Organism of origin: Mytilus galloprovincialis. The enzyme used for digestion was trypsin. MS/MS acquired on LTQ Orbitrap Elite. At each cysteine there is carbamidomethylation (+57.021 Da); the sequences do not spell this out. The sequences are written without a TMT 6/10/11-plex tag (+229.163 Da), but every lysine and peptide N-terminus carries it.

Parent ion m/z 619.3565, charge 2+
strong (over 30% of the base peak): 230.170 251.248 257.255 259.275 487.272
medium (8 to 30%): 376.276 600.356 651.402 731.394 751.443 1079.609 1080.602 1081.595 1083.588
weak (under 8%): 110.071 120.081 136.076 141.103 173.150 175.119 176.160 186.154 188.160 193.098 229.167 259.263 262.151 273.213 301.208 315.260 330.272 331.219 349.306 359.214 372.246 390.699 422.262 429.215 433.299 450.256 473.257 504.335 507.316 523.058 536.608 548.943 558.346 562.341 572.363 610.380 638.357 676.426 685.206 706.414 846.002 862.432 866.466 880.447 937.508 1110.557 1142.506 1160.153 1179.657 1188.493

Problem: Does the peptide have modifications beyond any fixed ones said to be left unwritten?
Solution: No.

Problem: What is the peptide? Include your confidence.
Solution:
1) AADIMMK [very high]

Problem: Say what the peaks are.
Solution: y1 = 376.276, y2 = 507.316, y3 = 638.357, y4 = 751.443, y5 = 866.466, y6 = 937.508, b1 = 301.208, b2 = 372.246, b3 = 487.272, b4 = 600.356, b5 = 731.394, b6 = 862.432, a1 = 273.213, a4 = 572.363, tag ion = 230.170

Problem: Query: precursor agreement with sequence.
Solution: Calculated m/z 619.3561 implies an error of +0.7 ppm.

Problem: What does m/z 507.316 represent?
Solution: m/z 507.316: y2, the last 2 residues (MK), charge 1+.

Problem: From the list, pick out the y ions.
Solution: y1, y2, y3, y4, y5 and y6.